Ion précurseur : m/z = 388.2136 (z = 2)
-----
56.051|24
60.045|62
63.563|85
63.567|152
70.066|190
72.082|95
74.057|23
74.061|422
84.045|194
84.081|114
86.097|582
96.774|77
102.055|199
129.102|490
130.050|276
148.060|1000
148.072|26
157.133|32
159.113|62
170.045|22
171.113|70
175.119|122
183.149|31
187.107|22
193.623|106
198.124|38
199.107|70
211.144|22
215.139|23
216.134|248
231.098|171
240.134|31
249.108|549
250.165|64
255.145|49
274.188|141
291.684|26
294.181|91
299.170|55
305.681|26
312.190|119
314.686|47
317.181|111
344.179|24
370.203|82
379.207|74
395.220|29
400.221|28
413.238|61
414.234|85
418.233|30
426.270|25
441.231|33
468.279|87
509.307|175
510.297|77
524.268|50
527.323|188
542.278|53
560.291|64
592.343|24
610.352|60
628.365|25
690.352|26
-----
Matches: {"SKTPLTE": "95%"}
Modifications: none
Formula: C33H58N8O13
Monoisotopic mass: 774.4123 Da
Intensity explained: 72%
Cleavages seen: 5 of 6
Measured neutral mass: 774.413 Da
Peak identities:
-----
56.051|24 <?>
60.045|62 <a1>
63.563|85 <?>
63.567|152 <?>
70.066|190 <immonium P>
72.082|95 <?>
74.057|23 <?>
74.061|422 <immonium T>
84.045|194 <immonium E-H2O>
84.081|114 <immonium K-NH3>
86.097|582 <immonium L/I>
96.774|77 <?>
102.055|199 <immonium E>
129.102|490 <?>
130.050|276 <y1-H2O>
148.060|1000 <y1>
148.072|26 <?>
157.133|32 <?>
159.113|62 <?>
170.045|22 <?>
171.113|70 <?>
175.119|122 <?>
183.149|31 <internal PL-CO>
187.107|22 <?>
193.623|106 <?>
198.124|38 <b2-H2O>
199.107|70 <b2-NH3>
211.144|22 <internal PL>
215.139|23 <internal LT>
216.134|248 <b2>
231.098|171 <y2-H2O>
240.134|31 <?>
249.108|549 <y2>
250.165|64 <?>
255.145|49 <?>
274.188|141 <?>
291.684|26 <?>
294.181|91 <internal TPL-H2O>
299.170|55 <b3-H2O>
305.681|26 <b6-H2O^2>
312.190|119 <internal TPL>
314.686|47 <b6^2>
317.181|111 <b3>
344.179|24 <y3-H2O>
370.203|82 <?>
379.207|74 <precursor-H2O^2>
395.220|29 <?>
400.221|28 <?>
413.238|61 <internal TPLT>
414.234|85 <b4>
418.233|30 <?>
426.270|25 <?>
441.231|33 <y4-H2O>
468.279|87 <?>
509.307|175 <b5-H2O>
510.297|77 <?>
524.268|50 <?>
527.323|188 <b5>
542.278|53 <y5-H2O>
560.291|64 <y5>
592.343|24 <?>
610.352|60 <b6-H2O>
628.365|25 <b6>
690.352|26 <?>
-----

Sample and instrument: The sample: organism: Synechococcus; treatment: cyanophage infection. Digestion protease: trypsin. Fragment spectra were generated by HCD and measured on Q Exactive.